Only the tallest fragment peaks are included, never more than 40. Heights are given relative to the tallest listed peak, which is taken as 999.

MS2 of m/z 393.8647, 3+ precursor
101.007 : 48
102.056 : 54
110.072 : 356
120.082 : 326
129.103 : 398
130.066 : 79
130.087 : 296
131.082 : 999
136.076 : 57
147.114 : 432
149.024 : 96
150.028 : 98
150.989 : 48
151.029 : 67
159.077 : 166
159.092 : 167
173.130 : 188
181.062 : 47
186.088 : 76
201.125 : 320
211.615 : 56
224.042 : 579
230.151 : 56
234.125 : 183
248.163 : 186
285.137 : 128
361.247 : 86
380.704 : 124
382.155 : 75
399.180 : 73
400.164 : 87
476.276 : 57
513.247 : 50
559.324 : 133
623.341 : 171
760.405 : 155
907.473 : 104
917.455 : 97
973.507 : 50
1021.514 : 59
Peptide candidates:
- SANFHFDITK - 0.99
PTMs: none; Intensity explained: 64%; Bonds covered: 8 of 9; Protein's organism: Bacillus subtilis; Measured neutral mass: 1178.572 Da; Residues the ladder does not order: S1-A2
Peak identities: 110.072 immonium H; 120.082 immonium F; 129.103 y1-H2O; 130.087 y1-NH3; 131.082 a2; 147.114 y1; 159.077 b2; 186.088 internal AN; 230.151 y2-H2O; 248.163 y2; 285.137 internal FH; 361.247 y3; 380.704 y6^2; 399.180 internal NFH; 400.164 internal HFD; 476.276 y4; 513.247 internal HFDI; 623.341 y5; 760.405 y6; 907.473 y7; 1021.514 y8

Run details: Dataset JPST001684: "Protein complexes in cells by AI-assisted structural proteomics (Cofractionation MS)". The sample is from Bacillus subtilis subsp. subtilis str. 168. Experimental condition: strain: 168. Digestion of the proteins employed trypsin. Mass spectrometer used: Q Exactive.